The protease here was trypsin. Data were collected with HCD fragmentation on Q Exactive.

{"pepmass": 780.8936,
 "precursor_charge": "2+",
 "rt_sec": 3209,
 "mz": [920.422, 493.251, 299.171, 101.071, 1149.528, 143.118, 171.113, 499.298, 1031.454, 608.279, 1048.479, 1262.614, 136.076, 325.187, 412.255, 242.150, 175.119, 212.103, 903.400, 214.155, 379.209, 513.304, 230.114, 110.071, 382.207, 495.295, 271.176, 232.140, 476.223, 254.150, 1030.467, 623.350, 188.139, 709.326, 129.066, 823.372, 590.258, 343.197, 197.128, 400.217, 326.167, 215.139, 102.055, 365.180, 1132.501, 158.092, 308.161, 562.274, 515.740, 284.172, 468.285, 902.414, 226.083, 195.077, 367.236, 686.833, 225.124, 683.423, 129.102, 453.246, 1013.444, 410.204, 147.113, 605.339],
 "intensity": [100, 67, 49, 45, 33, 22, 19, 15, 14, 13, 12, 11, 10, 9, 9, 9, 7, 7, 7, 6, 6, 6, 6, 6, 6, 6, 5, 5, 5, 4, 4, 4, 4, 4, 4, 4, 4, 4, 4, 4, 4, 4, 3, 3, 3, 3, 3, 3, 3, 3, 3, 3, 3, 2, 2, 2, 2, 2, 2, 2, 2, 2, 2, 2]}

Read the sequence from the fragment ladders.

In neutral form, the 2+ precursor at m/z 780.8936 has a mass of 1559.773 Da.

y series, C-terminal end first, starting from the mass of water plus a proton (19.018):
y1 175.119: +156.101 = R
y2 232.140: +57.021 = G
y3 379.209: +147.069 = F
y4 493.251: +114.042 = N
y5 608.279: +115.028 = tentatively D
y6 709.326: +101.047 = T
y7 823.372: +114.046 = N
y8 920.422: +97.050 = P
y9 1048.479: +128.057 = Q
y10 1149.528: +101.049 = T
y11 1262.614: +113.086 = L/I
From the last y ion up to MH+: 298.17 = an unread stretch

b series read N-terminus first; origin at a proton (1.007):
b2 171.113: +170.106 = a gap that fits A + V, or G + L/I (order open)
b3 299.171: +128.058 = Q
b4 412.255: +113.084 = L/I
b5 513.304: +101.049 = T

Together the steps give <170.106>QLTQPNT<115.028>NFGR, with each open stretch written as its mass. Read L as L or I.

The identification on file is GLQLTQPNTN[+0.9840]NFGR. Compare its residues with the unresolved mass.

170.106 Da is GL, whose residues add up to 170.106.
115.028 Da is N[+0.9840], whose residues add up to 115.027.
Calculated mass 1559.769 Da; observed 1559.773 Da.

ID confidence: 0.98
Assigned peaks: 101.07 = Imm-Q; 143.12 = a2; 158.09 = y1-NH3; 171.11 = b2; 175.12 = y1; 197.13 = internal-LT-H2O; 212.10 = internal-PN; 214.16 = internal-LQ-CO; 215.14 = internal-LT; 230.11 = internal-TQ; 232.14 = y2; 242.15 = internal-LQ; 271.18 = a3; 299.17 = b3; 325.19 = internal-QLT-H2O; 343.20 = internal-QLT; 379.21 = y3; 412.26 = b4; 476.22 = y4-NH3; 493.25 = y4; 495.30 = b5-H2O; 513.30 = b5; 515.74 = y9-H2O 2+; 608.28 = y5; 623.35 = b6-H2O; 686.83 = y12-H2O 2+; 709.33 = y6; 823.37 = y7; 902.41 = y8-H2O; 903.40 = y8-NH3; 920.42 = y8; 1030.47 = y9-H2O; 1031.45 = y9-NH3; 1048.48 = y9; 1132.50 = y10-NH3; 1149.53 = y10; 1262.61 = y11